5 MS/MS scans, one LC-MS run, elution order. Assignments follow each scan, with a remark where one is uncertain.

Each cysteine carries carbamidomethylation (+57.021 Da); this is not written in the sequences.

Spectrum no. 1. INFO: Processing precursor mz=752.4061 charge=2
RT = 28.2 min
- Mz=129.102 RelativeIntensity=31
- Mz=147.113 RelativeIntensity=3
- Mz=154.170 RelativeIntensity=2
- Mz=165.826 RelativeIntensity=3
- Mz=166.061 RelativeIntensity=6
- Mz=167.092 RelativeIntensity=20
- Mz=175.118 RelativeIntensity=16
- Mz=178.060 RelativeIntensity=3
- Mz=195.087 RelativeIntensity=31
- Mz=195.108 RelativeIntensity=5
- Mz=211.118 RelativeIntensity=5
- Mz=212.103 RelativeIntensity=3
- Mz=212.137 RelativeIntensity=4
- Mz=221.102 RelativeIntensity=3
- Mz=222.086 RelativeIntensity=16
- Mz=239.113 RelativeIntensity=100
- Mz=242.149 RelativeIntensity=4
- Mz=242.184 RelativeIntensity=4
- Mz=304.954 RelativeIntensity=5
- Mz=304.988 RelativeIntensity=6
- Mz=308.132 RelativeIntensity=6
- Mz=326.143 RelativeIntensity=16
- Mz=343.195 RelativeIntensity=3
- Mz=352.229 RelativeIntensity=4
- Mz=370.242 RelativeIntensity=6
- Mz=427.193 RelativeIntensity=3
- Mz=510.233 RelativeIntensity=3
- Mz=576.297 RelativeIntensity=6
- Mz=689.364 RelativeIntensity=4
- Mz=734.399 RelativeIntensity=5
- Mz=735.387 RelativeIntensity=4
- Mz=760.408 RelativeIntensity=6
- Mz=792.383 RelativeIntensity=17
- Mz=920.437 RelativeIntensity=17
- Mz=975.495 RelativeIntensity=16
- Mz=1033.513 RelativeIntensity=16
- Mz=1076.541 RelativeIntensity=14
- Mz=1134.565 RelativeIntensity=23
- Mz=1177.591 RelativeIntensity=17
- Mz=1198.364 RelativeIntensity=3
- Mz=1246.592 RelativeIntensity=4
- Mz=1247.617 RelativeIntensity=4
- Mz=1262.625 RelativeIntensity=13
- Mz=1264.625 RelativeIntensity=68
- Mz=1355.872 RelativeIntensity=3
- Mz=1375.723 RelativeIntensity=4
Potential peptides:
1. KLQTLQSENSSLR (0.99)
Modifications: none
Precursor mass error: -5.1 ppm
Explained intensity: 22%
Labelled peaks:
175.118  y1
242.184  b2
343.195  internal LQT
352.229  b3-H2O
370.242  b3
792.383  y7
920.437  y8
1033.513  y9
1134.565  y10
1262.625  y11
1375.723  y12
Looks chimeric with: THSTTSQAINVGMR, 2+, precursor 751.87. Ions: b2 239.113, b3 326.143, b4 427.193, y7 760.408, y9 975.495, y10 1076.541, y11 1177.591, y12 1264.625

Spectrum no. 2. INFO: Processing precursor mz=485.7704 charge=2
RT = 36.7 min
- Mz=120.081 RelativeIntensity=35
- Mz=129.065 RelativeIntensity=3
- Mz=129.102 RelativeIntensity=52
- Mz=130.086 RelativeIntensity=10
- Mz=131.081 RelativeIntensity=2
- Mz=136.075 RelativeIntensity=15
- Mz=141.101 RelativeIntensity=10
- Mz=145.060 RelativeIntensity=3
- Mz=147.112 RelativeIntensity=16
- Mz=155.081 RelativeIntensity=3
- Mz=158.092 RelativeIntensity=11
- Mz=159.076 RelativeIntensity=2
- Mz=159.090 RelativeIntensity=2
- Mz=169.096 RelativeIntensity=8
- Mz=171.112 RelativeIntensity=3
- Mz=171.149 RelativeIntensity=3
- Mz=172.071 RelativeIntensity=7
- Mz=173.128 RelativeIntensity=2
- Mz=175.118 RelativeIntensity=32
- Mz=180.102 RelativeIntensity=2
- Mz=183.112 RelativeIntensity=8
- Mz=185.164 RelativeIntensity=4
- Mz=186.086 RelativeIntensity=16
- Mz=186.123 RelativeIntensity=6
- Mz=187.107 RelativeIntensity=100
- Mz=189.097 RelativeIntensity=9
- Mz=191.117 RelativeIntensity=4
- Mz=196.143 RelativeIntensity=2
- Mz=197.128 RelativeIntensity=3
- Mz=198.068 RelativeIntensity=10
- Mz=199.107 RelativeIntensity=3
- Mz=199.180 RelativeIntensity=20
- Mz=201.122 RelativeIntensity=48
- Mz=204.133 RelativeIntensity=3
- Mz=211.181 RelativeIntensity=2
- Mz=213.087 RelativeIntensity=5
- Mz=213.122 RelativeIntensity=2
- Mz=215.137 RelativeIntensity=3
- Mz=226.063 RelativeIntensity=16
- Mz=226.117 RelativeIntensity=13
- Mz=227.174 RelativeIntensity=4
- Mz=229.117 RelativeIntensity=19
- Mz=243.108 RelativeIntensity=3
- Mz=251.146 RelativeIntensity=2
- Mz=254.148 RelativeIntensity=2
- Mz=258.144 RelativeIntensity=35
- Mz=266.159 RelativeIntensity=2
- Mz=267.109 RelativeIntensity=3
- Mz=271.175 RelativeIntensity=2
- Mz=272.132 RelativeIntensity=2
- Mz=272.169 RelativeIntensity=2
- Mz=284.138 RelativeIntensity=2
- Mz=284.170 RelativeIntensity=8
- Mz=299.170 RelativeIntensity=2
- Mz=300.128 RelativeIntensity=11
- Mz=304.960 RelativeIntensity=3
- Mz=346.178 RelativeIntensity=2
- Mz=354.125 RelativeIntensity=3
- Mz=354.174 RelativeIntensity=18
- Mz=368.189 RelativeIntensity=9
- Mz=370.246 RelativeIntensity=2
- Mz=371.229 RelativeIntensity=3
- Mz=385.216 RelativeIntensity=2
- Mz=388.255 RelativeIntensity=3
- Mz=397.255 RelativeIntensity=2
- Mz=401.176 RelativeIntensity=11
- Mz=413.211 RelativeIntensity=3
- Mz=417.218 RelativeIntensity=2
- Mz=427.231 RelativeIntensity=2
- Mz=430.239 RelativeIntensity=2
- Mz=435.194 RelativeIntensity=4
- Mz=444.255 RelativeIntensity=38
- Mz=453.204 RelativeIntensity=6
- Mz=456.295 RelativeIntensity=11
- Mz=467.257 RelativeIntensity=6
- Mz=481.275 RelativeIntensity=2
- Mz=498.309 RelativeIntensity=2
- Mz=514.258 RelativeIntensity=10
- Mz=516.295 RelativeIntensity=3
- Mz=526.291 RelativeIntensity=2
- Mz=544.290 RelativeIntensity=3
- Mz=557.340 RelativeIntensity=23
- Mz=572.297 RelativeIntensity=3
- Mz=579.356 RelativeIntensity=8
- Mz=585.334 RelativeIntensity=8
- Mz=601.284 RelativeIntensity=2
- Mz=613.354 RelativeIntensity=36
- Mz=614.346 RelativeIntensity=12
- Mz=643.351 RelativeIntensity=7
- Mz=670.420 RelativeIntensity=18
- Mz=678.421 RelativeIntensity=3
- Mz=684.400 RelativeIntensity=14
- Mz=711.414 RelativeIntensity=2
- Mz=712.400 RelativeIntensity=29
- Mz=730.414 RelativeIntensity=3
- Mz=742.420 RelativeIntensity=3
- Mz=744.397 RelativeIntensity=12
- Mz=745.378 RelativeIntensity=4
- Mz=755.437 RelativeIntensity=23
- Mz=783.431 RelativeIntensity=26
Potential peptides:
1. DLVVM[Oxidation]LHK (0.90)
Modifications: oxidation on M5
Precursor mass error: -5.7 ppm
Explained intensity: 18%
Labelled peaks:
129.102  y1-H2O
130.086  y1-NH3
147.112  y1
201.122  a2
229.117  b2
266.159  y2-H2O
284.170  y2
397.255  y3
544.290  y4
579.356  y5-CH4SO
643.351  y5
742.420  y6

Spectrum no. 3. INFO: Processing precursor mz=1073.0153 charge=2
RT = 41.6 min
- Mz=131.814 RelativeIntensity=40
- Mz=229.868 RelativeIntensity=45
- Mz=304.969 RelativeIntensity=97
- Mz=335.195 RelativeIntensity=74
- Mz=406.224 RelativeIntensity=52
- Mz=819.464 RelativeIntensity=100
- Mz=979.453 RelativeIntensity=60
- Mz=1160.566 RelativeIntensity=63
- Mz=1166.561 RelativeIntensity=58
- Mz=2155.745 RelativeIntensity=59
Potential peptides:
1. KGSSSSVCSVASSSDISLASTK (0.60)
2. anything else (0.40)
Labelled peaks:
335.195  y3
406.224  y4
979.453  b10

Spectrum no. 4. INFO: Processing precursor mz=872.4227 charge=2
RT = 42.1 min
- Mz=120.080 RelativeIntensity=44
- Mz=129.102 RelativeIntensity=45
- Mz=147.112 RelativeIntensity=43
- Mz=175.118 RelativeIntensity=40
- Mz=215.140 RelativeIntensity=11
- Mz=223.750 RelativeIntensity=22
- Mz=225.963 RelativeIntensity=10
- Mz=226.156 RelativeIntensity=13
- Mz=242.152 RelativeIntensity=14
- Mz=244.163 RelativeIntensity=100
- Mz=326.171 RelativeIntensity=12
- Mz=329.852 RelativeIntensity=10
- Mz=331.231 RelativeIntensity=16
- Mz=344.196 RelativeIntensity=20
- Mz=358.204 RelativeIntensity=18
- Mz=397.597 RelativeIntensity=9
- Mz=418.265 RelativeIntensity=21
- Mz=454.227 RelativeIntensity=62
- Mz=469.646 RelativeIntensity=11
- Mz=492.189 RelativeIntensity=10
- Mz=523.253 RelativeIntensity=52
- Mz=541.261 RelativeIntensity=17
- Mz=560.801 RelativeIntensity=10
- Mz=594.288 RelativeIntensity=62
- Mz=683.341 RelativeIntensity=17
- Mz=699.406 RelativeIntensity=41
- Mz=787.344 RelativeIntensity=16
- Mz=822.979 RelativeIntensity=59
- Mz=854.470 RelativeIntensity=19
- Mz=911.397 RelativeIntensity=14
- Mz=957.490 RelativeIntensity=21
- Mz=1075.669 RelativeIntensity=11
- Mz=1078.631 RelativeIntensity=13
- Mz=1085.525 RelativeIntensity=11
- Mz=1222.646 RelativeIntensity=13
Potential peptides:
1. LTFCHQGSAGVLDNPK (0.90)
Modifications: only the fixed ones
Precursor mass error: -5.8 ppm
Explained intensity: 35%
Labelled peaks:
120.080  imm F
129.102  y1-H2O
147.112  y1
215.140  b2
244.163  y2
344.196  b3-H2O
358.204  y3
787.344  b6
957.490  y10

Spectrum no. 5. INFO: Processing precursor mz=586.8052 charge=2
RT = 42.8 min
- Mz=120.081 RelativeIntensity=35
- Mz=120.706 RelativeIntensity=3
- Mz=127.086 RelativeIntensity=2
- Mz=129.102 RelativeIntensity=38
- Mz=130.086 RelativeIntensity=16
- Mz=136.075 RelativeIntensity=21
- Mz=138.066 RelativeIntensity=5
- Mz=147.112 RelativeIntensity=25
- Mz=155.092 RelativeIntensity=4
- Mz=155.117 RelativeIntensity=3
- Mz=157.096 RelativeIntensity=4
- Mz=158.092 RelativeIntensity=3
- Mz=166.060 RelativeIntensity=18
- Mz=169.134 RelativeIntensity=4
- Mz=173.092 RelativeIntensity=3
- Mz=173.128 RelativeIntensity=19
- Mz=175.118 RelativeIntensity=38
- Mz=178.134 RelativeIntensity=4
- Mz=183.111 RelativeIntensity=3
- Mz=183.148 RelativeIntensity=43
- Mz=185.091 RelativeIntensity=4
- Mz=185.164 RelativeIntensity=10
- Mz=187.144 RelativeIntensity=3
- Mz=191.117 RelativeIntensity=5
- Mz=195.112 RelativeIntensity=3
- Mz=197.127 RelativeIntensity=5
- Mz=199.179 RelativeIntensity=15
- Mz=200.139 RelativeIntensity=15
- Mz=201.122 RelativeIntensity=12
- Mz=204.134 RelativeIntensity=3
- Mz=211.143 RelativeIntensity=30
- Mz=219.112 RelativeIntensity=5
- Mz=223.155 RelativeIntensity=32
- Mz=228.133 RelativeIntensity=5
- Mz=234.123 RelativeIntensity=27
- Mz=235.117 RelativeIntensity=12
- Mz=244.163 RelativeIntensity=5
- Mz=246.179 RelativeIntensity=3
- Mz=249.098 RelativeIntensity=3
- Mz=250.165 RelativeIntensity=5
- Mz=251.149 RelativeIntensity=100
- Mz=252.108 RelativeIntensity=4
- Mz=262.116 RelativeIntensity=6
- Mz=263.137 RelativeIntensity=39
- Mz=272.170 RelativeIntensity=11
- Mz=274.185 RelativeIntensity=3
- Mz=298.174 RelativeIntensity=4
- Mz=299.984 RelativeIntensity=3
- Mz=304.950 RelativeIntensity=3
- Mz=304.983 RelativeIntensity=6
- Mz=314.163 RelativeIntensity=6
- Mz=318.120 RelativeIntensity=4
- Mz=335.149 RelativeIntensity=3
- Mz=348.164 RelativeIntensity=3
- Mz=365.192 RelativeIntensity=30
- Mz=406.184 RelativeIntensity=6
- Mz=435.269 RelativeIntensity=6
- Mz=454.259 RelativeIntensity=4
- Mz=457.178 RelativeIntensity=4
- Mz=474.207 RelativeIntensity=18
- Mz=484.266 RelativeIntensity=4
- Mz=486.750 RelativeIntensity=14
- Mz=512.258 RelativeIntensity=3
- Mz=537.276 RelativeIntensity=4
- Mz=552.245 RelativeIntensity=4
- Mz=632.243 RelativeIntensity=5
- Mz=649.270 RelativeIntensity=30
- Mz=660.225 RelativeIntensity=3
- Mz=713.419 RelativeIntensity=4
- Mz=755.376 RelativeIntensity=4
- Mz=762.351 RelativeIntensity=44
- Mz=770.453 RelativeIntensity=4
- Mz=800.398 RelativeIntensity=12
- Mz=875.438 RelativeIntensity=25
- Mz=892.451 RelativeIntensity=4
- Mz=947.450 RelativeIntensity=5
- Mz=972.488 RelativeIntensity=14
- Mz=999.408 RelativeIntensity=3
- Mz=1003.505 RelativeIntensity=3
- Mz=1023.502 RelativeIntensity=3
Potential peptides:
1. LSPLINEACR (0.99)
Modifications: only the fixed ones
Precursor mass error: -5.2 ppm
Explained intensity: 24%
Labelled peaks:
158.092  y1-NH3
173.128  a2
175.118  y1
183.111  b2-H2O
201.122  b2
298.174  b3
318.120  y2-NH3
335.149  y2
406.184  y3
486.750  y8++
632.243  y5-NH3
649.270  y5
762.351  y6
875.438  y7
972.488  y8

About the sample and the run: Organism(s): Mus musculus. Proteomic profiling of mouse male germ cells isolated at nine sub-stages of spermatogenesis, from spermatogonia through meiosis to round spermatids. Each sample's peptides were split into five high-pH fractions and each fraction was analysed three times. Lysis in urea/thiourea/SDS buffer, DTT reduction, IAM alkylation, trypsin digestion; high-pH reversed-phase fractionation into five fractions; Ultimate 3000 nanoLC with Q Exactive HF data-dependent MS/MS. Sample details: material: male germ cells; fraction: fraction 3. enzyme=trypsin. The instrument in this experiment was Q Exactive HF; ions were fragmented by HCD.